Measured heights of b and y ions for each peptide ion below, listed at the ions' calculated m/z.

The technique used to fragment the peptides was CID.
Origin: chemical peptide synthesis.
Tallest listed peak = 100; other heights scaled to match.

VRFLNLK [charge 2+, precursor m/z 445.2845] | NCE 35
m/z: 147.1128; rel: 16; label: y1
m/z: 256.1768; rel: 6; label: b2
m/z: 260.1969; rel: 12; label: y2
m/z: 315.6897; rel: 4; label: b5^2+
m/z: 372.2318; rel: 3; label: b6^2+
m/z: 374.2398; rel: 8; label: y3
m/z: 395.7503; rel: 2; label: y6^2+
m/z: 403.2452; rel: 2; label: b3
m/z: 487.3239; rel: 3; label: y4
m/z: 516.3293; rel: 18; label: b4
m/z: 630.3722; rel: 64; label: b5
m/z: 634.3923; rel: 20; label: y5
m/z: 743.4563; rel: 100; label: b6
m/z: 790.4934; rel: 1; label: y6

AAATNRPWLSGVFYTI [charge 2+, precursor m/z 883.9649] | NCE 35
m/z: 315.1663; rel: 1; label: b4
m/z: 396.2129; rel: 10; label: y3
m/z: 429.2092; rel: 1; label: b5
m/z: 491.2669; rel: 1; label: b9^2+
m/z: 534.7829; rel: 1; label: b10^2+
m/z: 543.2813; rel: 17; label: y4
m/z: 563.2936; rel: 2; label: b11^2+
m/z: 585.3104; rel: 28; label: b6
m/z: 612.8278; rel: 19; label: b12^2+
m/z: 642.3497; rel: 3; label: y5
m/z: 682.3631; rel: 4; label: b7
m/z: 686.3621; rel: 42; label: b13^2+
m/z: 699.3712; rel: 8; label: y6
m/z: 777.4092; rel: 8; label: y13^2+
m/z: 786.4033; rel: 20; label: y7
m/z: 812.9277; rel: 4; label: y14^2+
m/z: 818.4175; rel: 64; label: b15^2+
m/z: 848.4463; rel: 4; label: y15^2+
m/z: 868.4424; rel: 16; label: b8
m/z: 899.4873; rel: 5; label: y8
m/z: 981.5265; rel: 45; label: b9
m/z: 1068.5585; rel: 26; label: b10
m/z: 1085.5667; rel: 1; label: y9
m/z: 1125.5800; rel: 6; label: b11
m/z: 1182.6194; rel: 21; label: y10
m/z: 1224.6484; rel: 100; label: b12
m/z: 1338.7205; rel: 3; label: y11
m/z: 1371.7168; rel: 44; label: b13
m/z: 1452.7634; rel: 2; label: y12
m/z: 1534.7802; rel: 15; label: b14
m/z: 1553.8110; rel: 1; label: y13
m/z: 1635.8278; rel: 1; label: b15

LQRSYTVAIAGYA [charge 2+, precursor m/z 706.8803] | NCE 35
m/z: 242.1499; rel: 1; label: b2
m/z: 253.1183; rel: 9; label: y2
m/z: 310.1397; rel: 9; label: y3
m/z: 375.2007; rel: 1; label: b6^2+
m/z: 381.1768; rel: 26; label: y4
m/z: 398.2510; rel: 3; label: b3
m/z: 460.2534; rel: 3; label: b8^2+
m/z: 485.2831; rel: 2; label: b4
m/z: 494.2609; rel: 15; label: y5
m/z: 516.7955; rel: 9; label: b9^2+
m/z: 552.3140; rel: 17; label: b10^2+
m/z: 565.2980; rel: 21; label: y6
m/z: 580.8248; rel: 55; label: b11^2+
m/z: 586.3090; rel: 1; label: y11^2+
m/z: 648.3464; rel: 40; label: b5
m/z: 650.3383; rel: 3; label: y12^2+
m/z: 662.3564; rel: 100; label: b12^2+
m/z: 664.3665; rel: 7; label: y7
m/z: 749.3940; rel: 6; label: b6
m/z: 765.4141; rel: 4; label: y8
m/z: 848.4625; rel: 41; label: b7
m/z: 919.4996; rel: 29; label: b8
m/z: 928.4775; rel: 1; label: y9
m/z: 1015.5095; rel: 2; label: y10
m/z: 1032.5836; rel: 86; label: b9
m/z: 1103.6207; rel: 38; label: b10
m/z: 1160.6422; rel: 33; label: b11
m/z: 1171.6106; rel: 3; label: y11
m/z: 1323.7056; rel: 1; label: b12

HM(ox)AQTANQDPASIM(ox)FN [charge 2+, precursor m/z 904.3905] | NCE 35
m/z: 280.1292; rel: 3; label: y2
m/z: 285.1016; rel: 1; label: b2
m/z: 356.1387; rel: 1; label: b3
m/z: 427.1646; rel: 31; label: y3
m/z: 484.1973; rel: 7; label: b4
m/z: 507.2089; rel: 1; label: b9^2+
m/z: 540.2487; rel: 8; label: y4
m/z: 585.2449; rel: 6; label: b5
m/z: 591.2538; rel: 1; label: b11^2+
m/z: 627.2807; rel: 17; label: y5
m/z: 634.7698; rel: 1; label: b12^2+
m/z: 656.2820; rel: 29; label: b6
m/z: 691.3119; rel: 2; label: b13^2+
m/z: 698.3178; rel: 2; label: y6
m/z: 764.8296; rel: 39; label: b14^2+
m/z: 770.3250; rel: 12; label: b7
m/z: 795.3705; rel: 85; label: y7
m/z: 838.3638; rel: 54; label: b15^2+
m/z: 898.3836; rel: 2; label: b8
m/z: 910.3975; rel: 3; label: y8
m/z: 1013.4105; rel: 100; label: b9
m/z: 1038.4561; rel: 9; label: y9
m/z: 1110.4633; rel: 2; label: b10
m/z: 1152.4990; rel: 32; label: y10
m/z: 1181.5004; rel: 47; label: b11
m/z: 1223.5361; rel: 9; label: y11
m/z: 1268.5325; rel: 19; label: b12
m/z: 1324.5837; rel: 11; label: y12
m/z: 1381.6165; rel: 83; label: b13
m/z: 1452.6423; rel: 2; label: y13
m/z: 1523.6794; rel: 1; label: y14
m/z: 1528.6519; rel: 12; label: b14
m/z: 1670.7148; rel: 1; label: y15

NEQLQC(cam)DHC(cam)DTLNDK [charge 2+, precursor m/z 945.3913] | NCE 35
m/z: 372.1514; rel: 38; label: b3
m/z: 376.1827; rel: 30; label: y3
m/z: 433.1896; rel: 1; label: y7^2+
m/z: 485.2354; rel: 27; label: b4
m/z: 489.2667; rel: 17; label: y4
m/z: 501.7191; rel: 2; label: y8^2+
m/z: 513.2089; rel: 1; label: b8^2+
m/z: 559.2325; rel: 1; label: y9^2+
m/z: 590.3144; rel: 92; label: y5
m/z: 613.2940; rel: 12; label: b5
m/z: 639.2479; rel: 2; label: y10^2+
m/z: 650.7377; rel: 1; label: b10^2+
m/z: 701.2615; rel: 5; label: b11^2+
m/z: 705.3414; rel: 22; label: y6
m/z: 757.8036; rel: 5; label: b12^2+
m/z: 759.8192; rel: 38; label: y12^2+
m/z: 773.3246; rel: 6; label: b6
m/z: 823.8485; rel: 48; label: y13^2+
m/z: 865.3720; rel: 52; label: y7
m/z: 872.3385; rel: 50; label: b14^2+
m/z: 888.3516; rel: 47; label: b7
m/z: 888.3698; rel: 47; label: y14^2+
m/z: 1002.4309; rel: 79; label: y8
m/z: 1025.4105; rel: 30; label: b8
m/z: 1117.4579; rel: 44; label: y9
m/z: 1185.4412; rel: 21; label: b9
m/z: 1277.4885; rel: 81; label: y10
m/z: 1300.4681; rel: 100; label: b10
m/z: 1401.5157; rel: 17; label: b11
m/z: 1405.5471; rel: 36; label: y11
m/z: 1514.5999; rel: 33; label: b12
m/z: 1518.6311; rel: 29; label: y12
m/z: 1628.6428; rel: 21; label: b13
m/z: 1646.6897; rel: 3; label: y13
m/z: 1743.6697; rel: 16; label: b14

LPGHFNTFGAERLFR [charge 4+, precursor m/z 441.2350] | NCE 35
m/z: 175.1190; rel: 7; label: y1
m/z: 203.1159; rel: 2; label: b4^2+
m/z: 211.1441; rel: 11; label: b2
m/z: 240.8099; rel: 1; label: y5^3+
m/z: 264.4889; rel: 1; label: y6^3+
m/z: 268.1656; rel: 2; label: b3
m/z: 276.6501; rel: 4; label: b5^2+
m/z: 283.4961; rel: 2; label: y7^3+
m/z: 296.1899; rel: 7; label: y4^2+
m/z: 322.1874; rel: 2; label: y2
m/z: 332.5189; rel: 9; label: y8^3+
m/z: 333.6715; rel: 10; label: b6^2+
m/z: 360.7112; rel: 4; label: y5^2+
m/z: 366.2014; rel: 7; label: y9^3+
m/z: 384.1954; rel: 5; label: b7^2+
m/z: 396.2298; rel: 5; label: y6^2+
m/z: 404.2158; rel: 15; label: y10^3+
m/z: 405.2245; rel: 10; label: b4
m/z: 424.7405; rel: 100; label: y7^2+
m/z: 435.2714; rel: 1; label: y3
m/z: 453.2386; rel: 10; label: y11^3+
m/z: 457.7296; rel: 6; label: b8^2+
m/z: 480.9176; rel: 1; label: b13^3+
m/z: 486.2403; rel: 1; label: b9^2+
m/z: 498.2747; rel: 72; label: y8^2+
m/z: 498.9249; rel: 72; label: y12^3+
m/z: 521.7589; rel: 9; label: b10^2+
m/z: 529.9404; rel: 2; label: b14^3+
m/z: 586.2802; rel: 1; label: b11^2+
m/z: 591.3726; rel: 1; label: y4
m/z: 605.8200; rel: 31; label: y10^2+
m/z: 664.3307; rel: 11; label: b12^2+
m/z: 666.3358; rel: 2; label: b6
m/z: 679.3542; rel: 30; label: y11^2+
m/z: 720.8727; rel: 1; label: b13^2+
m/z: 747.8837; rel: 7; label: y12^2+
m/z: 767.3835; rel: 5; label: b7
m/z: 776.3944; rel: 3; label: y13^2+
m/z: 794.4070; rel: 1; label: b14^2+
m/z: 971.4734; rel: 1; label: b9
m/z: 1042.5105; rel: 1; label: b10

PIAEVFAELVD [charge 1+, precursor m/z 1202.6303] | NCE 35
m/z: 346.1973; rel: 1; label: y3
m/z: 411.2238; rel: 3; label: b4
m/z: 475.2399; rel: 1; label: y4
m/z: 510.2922; rel: 6; label: b5
m/z: 546.2770; rel: 1; label: y5
m/z: 657.3607; rel: 7; label: b6
m/z: 693.3454; rel: 1; label: y6
m/z: 728.3978; rel: 10; label: b7
m/z: 792.4138; rel: 1; label: y7
m/z: 857.4404; rel: 40; label: b8
m/z: 921.4564; rel: 1; label: y8
m/z: 970.5244; rel: 100; label: b9
m/z: 992.4935; rel: 1; label: y9
m/z: 1069.5928; rel: 88; label: b10
m/z: 1105.5775; rel: 1; label: y10

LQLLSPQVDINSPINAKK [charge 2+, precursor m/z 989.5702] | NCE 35
m/z: 346.2449; rel: 2; label: y3
m/z: 355.2340; rel: 17; label: b3
m/z: 460.2878; rel: 5; label: y4
m/z: 468.3181; rel: 5; label: b4
m/z: 555.3501; rel: 10; label: b5
m/z: 573.3719; rel: 1; label: y5
m/z: 599.8431; rel: 1; label: y11^2+
m/z: 652.4028; rel: 5; label: b6
m/z: 663.8724; rel: 1; label: y12^2+
m/z: 670.4246; rel: 26; label: y6
m/z: 712.3988; rel: 31; label: y13^2+
m/z: 755.9149; rel: 10; label: y14^2+
m/z: 757.4567; rel: 17; label: y7
m/z: 780.4614; rel: 3; label: b7
m/z: 812.4568; rel: 19; label: y15^2+
m/z: 868.9989; rel: 35; label: y16^2+
m/z: 871.4996; rel: 17; label: y8
m/z: 879.5298; rel: 6; label: b8
m/z: 916.5175; rel: 3; label: b17^2+
m/z: 933.0282; rel: 2; label: y17^2+
m/z: 984.5837; rel: 2; label: y9
m/z: 994.5568; rel: 1; label: b9
m/z: 1099.6106; rel: 29; label: y10
m/z: 1107.6409; rel: 3; label: b10
m/z: 1198.6790; rel: 13; label: y11
m/z: 1221.6837; rel: 2; label: b11
m/z: 1308.7158; rel: 5; label: b12
m/z: 1326.7375; rel: 3; label: y12
m/z: 1405.7686; rel: 4; label: b13
m/z: 1423.7904; rel: 100; label: y13
m/z: 1510.8224; rel: 40; label: y14
m/z: 1518.8527; rel: 2; label: b14
m/z: 1623.9065; rel: 5; label: y15
m/z: 1632.8955; rel: 2; label: b15
m/z: 1703.9326; rel: 2; label: b16
m/z: 1736.9905; rel: 2; label: y16
m/z: 1832.0276; rel: 1; label: b17

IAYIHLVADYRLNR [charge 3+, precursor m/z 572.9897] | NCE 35
m/z: 175.1190; rel: 1; label: y1
m/z: 185.1284; rel: 2; label: b2
m/z: 289.1619; rel: 1; label: y2
m/z: 348.1918; rel: 5; label: b3
m/z: 356.2130; rel: 1; label: b6^2+
m/z: 361.2088; rel: 100; label: y5^2+
m/z: 402.2459; rel: 1; label: y3
m/z: 405.7473; rel: 1; label: b7^2+
m/z: 418.7223; rel: 1; label: y6^2+
m/z: 441.2658; rel: 1; label: b8^2+
m/z: 454.2408; rel: 2; label: y7^2+
m/z: 461.2758; rel: 1; label: b4
m/z: 503.7751; rel: 6; label: y8^2+
m/z: 558.3470; rel: 1; label: y4
m/z: 560.3171; rel: 11; label: y9^2+
m/z: 598.3348; rel: 3; label: b5
m/z: 628.8466; rel: 35; label: y10^2+
m/z: 658.3615; rel: 1; label: b11^2+
m/z: 685.3886; rel: 16; label: y11^2+
m/z: 711.4188; rel: 3; label: b6
m/z: 721.4104; rel: 2; label: y5
m/z: 766.9202; rel: 39; label: y12^2+
m/z: 802.4388; rel: 11; label: y13^2+
m/z: 810.4872; rel: 2; label: b7
m/z: 836.4373; rel: 1; label: y6
m/z: 881.5244; rel: 1; label: b8
m/z: 907.4744; rel: 1; label: y7
m/z: 996.5513; rel: 22; label: b9
m/z: 1006.5428; rel: 1; label: y8

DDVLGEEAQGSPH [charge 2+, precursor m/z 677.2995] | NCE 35
m/z: 231.0612; rel: 2; label: b2
m/z: 253.1295; rel: 16; label: y2
m/z: 330.1296; rel: 37; label: b3
m/z: 340.1616; rel: 18; label: y3
m/z: 397.1830; rel: 34; label: y4
m/z: 443.2137; rel: 21; label: b4
m/z: 456.1963; rel: 1; label: y9^2+
m/z: 500.2351; rel: 8; label: b5
m/z: 512.7383; rel: 25; label: y10^2+
m/z: 525.2416; rel: 15; label: y5
m/z: 562.2725; rel: 15; label: y11^2+
m/z: 596.2787; rel: 23; label: y6
m/z: 619.7860; rel: 3; label: y12^2+
m/z: 629.2777; rel: 18; label: b6
m/z: 725.3213; rel: 30; label: y7
m/z: 758.3203; rel: 15; label: b7
m/z: 829.3574; rel: 22; label: b8
m/z: 854.3639; rel: 15; label: y8
m/z: 911.3854; rel: 100; label: y9
m/z: 957.4160; rel: 42; label: b9
m/z: 1014.4374; rel: 38; label: b10
m/z: 1024.4694; rel: 30; label: y10
m/z: 1101.4695; rel: 26; label: b11
m/z: 1123.5378; rel: 1; label: y11
m/z: 1198.5222; rel: 1; label: b12